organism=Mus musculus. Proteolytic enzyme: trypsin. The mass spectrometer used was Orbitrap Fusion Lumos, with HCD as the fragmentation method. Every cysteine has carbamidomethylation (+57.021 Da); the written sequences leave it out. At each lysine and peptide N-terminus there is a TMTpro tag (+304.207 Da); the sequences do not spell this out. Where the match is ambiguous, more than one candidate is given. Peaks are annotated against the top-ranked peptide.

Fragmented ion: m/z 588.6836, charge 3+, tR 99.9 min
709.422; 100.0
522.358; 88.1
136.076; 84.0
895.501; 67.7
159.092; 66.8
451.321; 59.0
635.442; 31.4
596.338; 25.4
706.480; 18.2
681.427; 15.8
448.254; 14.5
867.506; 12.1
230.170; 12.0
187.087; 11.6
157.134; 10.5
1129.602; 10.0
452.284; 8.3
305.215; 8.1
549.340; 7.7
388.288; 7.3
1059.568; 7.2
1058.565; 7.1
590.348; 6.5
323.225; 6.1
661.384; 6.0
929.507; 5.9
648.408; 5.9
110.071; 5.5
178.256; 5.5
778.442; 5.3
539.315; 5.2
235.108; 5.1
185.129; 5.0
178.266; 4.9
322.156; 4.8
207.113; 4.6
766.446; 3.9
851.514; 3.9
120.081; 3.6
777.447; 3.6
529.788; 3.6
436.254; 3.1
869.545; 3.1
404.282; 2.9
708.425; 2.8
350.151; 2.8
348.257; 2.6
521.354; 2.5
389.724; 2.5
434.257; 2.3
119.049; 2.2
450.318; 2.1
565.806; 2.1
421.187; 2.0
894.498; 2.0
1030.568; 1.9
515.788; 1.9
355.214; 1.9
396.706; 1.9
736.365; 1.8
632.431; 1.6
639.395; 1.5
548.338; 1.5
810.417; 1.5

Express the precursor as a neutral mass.
By the relation M = (m/z − 1.00728) × 3, M is 1763.029 Da.

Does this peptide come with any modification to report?
None to report.

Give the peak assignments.
y1 at 451.321 | y2 at 522.358 | y3 at 635.442 | y4 at 706.480 | y5 at 869.545 | b1 at 452.284 | b2 at 539.315 | b3 at 596.338 | b4 at 709.422 | b5 at 895.501 | b6 at 1058.565 | b7 at 1129.602 | a4 at 681.427 | a5 at 867.506 | a6 at 1030.568 | AI-28 internal at 157.134 | AI internal at 185.129 | YA-28 internal at 207.113 | YA internal at 235.108 | WY-28 internal at 322.156 | WY internal at 350.151 | WYA internal at 421.187 | immonium F at 120.081 | immonium Y at 136.076 | immonium W at 159.092 | intact tag at 305.215 | b6 M+1 at 1059.568

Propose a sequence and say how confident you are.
{"FSGLWYAIAK": 0.99}

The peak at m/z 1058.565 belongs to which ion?
m/z 1058.565 is due to b6, that is, the first 6 residues (FSGLWY), charge 1+.